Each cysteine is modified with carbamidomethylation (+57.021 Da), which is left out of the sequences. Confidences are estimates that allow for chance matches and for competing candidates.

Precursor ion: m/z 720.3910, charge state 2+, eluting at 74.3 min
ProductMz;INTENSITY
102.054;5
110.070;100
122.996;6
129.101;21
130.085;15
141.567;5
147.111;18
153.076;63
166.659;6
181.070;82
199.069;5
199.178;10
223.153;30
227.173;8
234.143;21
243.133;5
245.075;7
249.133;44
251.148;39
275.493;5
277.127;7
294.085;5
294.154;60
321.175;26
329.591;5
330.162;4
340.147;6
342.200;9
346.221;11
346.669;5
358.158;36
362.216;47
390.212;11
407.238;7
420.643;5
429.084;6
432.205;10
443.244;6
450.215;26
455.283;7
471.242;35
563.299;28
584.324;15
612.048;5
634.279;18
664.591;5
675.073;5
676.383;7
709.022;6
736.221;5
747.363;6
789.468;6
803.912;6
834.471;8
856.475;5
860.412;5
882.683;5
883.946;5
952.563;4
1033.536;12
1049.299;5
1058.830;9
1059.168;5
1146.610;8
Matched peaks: [(110.070, "imm. H"), (181.070, "b1"), (153.076, "a1"), (294.154, "b2"), (358.158, "int(IED)"), (471.242, "int(LIED)"), (563.299, "y5"), (321.175, "y3"), (450.215, "y4"), (234.143, "y2"), (129.101, "y1-H2O"), (147.111, "y1"), (130.085, "y1-NH3"), (1033.536, "y9"), (199.178, "int(LI-CO)"), (432.205, "y4-H2O"), (342.200, "int(DLI)"), (227.173, "int(LI)"), (1146.610, "y10"), (407.238, "b3"), (455.283, "int(DLII)"), (676.383, "y6"), (245.075, "int(ED)"), (340.147, "int(IED-H2O)"), (443.244, "int(IIES)"), (789.468, "y7"), (102.054, "imm. E"), (243.133, "int(IE)"), (330.162, "int(IES)")]
Peptide matches:
1. [+43.0058]-HLIEDLIIESSK 99%
Modifications: carbamylation on the N-terminus
Formula: C63H106N16O22
Stretches of unproven order: E4-D5

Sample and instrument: Organism: Homo sapiens. Sample conditions: clinical group: histologically normal; time: adult; material: platelets; extract: basic reversed-phase peptide fractionation; method: basic reversed-phase fractionation, LTQ Orbitrap Velos; fraction: 13. The protease here was trypsin. The spectra were recorded with HCD fragmentation.